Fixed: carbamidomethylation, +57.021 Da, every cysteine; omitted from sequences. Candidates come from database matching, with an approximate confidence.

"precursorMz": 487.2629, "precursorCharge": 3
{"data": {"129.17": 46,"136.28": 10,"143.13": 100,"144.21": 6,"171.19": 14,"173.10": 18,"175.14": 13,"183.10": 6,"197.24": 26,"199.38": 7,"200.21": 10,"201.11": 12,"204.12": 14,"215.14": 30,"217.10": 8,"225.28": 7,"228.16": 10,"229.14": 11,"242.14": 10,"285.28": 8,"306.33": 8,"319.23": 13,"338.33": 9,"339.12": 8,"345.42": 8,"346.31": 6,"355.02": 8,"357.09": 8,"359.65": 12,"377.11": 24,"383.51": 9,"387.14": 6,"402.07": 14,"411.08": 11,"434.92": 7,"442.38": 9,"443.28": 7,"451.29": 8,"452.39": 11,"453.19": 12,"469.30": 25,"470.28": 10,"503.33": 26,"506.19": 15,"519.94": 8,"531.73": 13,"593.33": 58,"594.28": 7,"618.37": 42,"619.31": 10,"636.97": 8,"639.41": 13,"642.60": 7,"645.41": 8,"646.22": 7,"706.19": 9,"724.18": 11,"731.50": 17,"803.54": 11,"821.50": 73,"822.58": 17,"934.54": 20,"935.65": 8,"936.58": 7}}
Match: GINLKLPMSEAMR (confidence 0.99)
Mods: none | Theoretical neutral mass: 1458.7687 Da | Mass error: -1.2 ppm | Share of listed intensity explained: 42% | Bond coverage: 10 of 12 | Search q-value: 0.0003 | Neutral mass: 1458.767 Da | Residues whose order the peaks leave open: G1-I2, P7-M8
Identified fragments:
  143.13 a2
  171.19 b2
  175.14 y1
  285.28 b3
  306.33 y2
  355.02 y9(3+)
  377.11 y3
  411.08 y7(2+)
  506.19 y4
  531.73 y9(2+)
  593.33 y5
  594.28 y5 iso1
  639.41 b6
  645.41 y11(2+)
  821.50 y7
  822.58 y7 iso1
  934.54 y8
  935.65 y8 iso1

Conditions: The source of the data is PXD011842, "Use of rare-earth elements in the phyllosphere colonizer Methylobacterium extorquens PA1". Taxonomy: Methylorubrum extorquens PA1. Experimental condition: strain: PA1; material: bacterial cells. Cleaved with trypsin. Instrument = Orbitrap Fusion; fragmentation = HCD. Low-resolution MS/MS; allow 0.5 m/z on fragment masses.